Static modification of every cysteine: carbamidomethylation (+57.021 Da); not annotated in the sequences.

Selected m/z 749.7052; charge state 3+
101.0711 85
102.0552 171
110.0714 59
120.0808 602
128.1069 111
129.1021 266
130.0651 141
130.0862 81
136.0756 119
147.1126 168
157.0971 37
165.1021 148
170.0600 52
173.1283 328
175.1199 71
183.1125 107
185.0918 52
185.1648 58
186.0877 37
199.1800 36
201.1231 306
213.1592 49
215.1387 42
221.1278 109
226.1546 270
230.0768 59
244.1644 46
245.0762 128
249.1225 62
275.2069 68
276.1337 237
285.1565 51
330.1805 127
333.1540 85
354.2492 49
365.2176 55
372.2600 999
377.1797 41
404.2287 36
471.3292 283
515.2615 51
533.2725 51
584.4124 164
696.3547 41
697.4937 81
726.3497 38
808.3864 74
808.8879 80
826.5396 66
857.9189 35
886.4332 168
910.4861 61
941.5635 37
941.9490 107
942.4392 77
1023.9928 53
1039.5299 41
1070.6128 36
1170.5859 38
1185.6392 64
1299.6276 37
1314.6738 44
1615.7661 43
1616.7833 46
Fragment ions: Q immonium = 101.07, E immonium = 102.06, F immonium = 120.08, y1-H2O = 129.10, y1-NH3 = 130.09, y1 = 147.11, GV internal = 157.10, a2 = 173.13, b2-H2O = 183.11, IV-CO internal = 185.16, QG internal = 186.09, b2 = 201.12, IV internal = 213.16, TF-CO internal = 221.13, PK internal = 226.15, DE internal = 245.08, TF internal = 249.12, y2 = 275.21, FQ internal = 276.13, QGV internal = 285.16, b3-H2O = 330.18, FQG internal = 333.15, y3-H2O = 354.25, y3 = 372.26, TFQ internal = 377.18, y4 = 471.33, b5-H2O = 515.26, b5 = 533.27, y5 = 584.41, y6 = 697.49, y14^2+ = 808.39, y14^2+ iso1 = 808.89, y7 = 826.54, y15^2+ = 857.92, y16^2+ = 886.43, y8 = 941.56, y17-NH3^2+ = 941.95, y18^2+ = 1023.99, y9 = 1070.61, y10 = 1185.64, y11 = 1314.67, y14 = 1615.77, y14 iso1 = 1616.78
Candidates:
1. VTFQGVGDEEDEDEIIVPKK (confidence 99%)
Modifications: none
Elemental formula: C98H155N23O37
Explained intensity: 82%
Backbone bonds with an ion: 15 of 19
Protein's organism: Homo sapiens

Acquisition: Taxonomy: Homo sapiens. Sample conditions: material: cell line; strain: TYKNUCP. The enzyme used for digestion was trypsin. Ion dissociation was performed by HCD.